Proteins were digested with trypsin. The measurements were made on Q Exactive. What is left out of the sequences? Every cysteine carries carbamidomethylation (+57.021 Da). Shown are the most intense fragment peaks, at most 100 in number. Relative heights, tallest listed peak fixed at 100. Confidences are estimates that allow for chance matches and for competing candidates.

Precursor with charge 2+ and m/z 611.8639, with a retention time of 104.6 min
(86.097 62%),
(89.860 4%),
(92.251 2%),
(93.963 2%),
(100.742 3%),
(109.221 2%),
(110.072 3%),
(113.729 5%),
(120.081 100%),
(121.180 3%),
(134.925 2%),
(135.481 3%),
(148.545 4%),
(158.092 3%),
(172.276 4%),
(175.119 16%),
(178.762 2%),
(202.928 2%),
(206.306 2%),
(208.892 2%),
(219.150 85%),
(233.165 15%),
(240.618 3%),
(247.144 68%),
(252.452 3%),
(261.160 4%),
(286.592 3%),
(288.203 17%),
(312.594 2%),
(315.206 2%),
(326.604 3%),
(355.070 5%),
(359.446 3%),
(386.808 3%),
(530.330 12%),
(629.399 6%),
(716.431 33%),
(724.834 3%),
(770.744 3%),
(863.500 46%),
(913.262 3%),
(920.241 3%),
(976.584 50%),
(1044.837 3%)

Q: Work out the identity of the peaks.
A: Imm-F = 120.081; a2 = 219.150; b2 = 247.144; Imm-L/I = 86.097; y8 = 976.584; y7 = 863.500; y6 = 716.431; y2 = 288.203; y1 = 175.119; IF-CO internal = 233.165; y4 = 530.330; y5 = 629.399; IF internal = 261.160; y1-NH3 = 158.092; y5²⁺ = 315.206

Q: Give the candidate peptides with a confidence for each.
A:
- FVIFSVLELR - 99%

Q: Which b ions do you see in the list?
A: b2.

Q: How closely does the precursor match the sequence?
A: Computed m/z 611.8633, giving +0.9 ppm error.